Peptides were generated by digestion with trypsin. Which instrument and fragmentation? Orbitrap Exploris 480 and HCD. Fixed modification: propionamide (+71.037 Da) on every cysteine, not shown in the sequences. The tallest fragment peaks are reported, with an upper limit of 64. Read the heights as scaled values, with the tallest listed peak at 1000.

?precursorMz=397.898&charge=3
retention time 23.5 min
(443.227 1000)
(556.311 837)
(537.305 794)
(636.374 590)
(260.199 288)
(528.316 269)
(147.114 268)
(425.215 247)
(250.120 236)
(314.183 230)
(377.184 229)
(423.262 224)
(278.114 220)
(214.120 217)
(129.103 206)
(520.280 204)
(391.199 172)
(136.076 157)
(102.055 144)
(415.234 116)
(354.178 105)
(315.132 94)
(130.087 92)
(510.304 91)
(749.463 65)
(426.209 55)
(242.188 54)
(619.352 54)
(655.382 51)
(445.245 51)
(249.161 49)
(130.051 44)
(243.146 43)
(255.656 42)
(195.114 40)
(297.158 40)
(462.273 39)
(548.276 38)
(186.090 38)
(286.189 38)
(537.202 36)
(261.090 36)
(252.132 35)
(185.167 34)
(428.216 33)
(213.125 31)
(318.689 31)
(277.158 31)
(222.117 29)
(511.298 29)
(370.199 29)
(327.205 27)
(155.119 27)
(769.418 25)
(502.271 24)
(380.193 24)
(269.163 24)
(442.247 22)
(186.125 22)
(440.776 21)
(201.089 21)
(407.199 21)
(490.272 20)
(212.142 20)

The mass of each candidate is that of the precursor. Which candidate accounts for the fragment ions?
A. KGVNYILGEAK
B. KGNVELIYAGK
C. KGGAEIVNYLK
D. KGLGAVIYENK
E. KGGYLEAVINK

Select C (KGGAEIVNYLK). Series b and y, matched ions: 2 for A, 2 for B, 15 for C, 2 for D and 3 for E.

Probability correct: 0.99
Fragment matches: b(5) 443.227, b(6) 556.311, y(4) 537.305, y(5) 636.374, y(2) 260.199, a(6) 528.316, y(1) 147.114, b(5)-H2O 425.215, internal NY-CO 250.120, b(4) 314.183, internal VNY 377.184, y(3) 423.262, internal NY 278.114, internal VN 214.120, y(1)-H2O 129.103, y(4)-NH3 520.280, internal NYL 391.199, imm(Y) 136.076, imm(E) 102.055, a(5) 415.234, internal GGAE 315.132, y(1)-NH3 130.087, y(6) 749.463, y(2)-H2O 242.188, y(5)-NH3 619.352, b(7) 655.382, internal YL-CO 249.161, b(3) 243.146, b(4)-NH3 297.158, internal GGA 186.090, a(4) 286.189, y(5)²⁺ 318.689, internal YL 277.158, b(5)²⁺ 222.117, internal IVN 327.205, b(8) 769.418, b(2) 186.125, internal AE 201.089, internal IVNY 490.272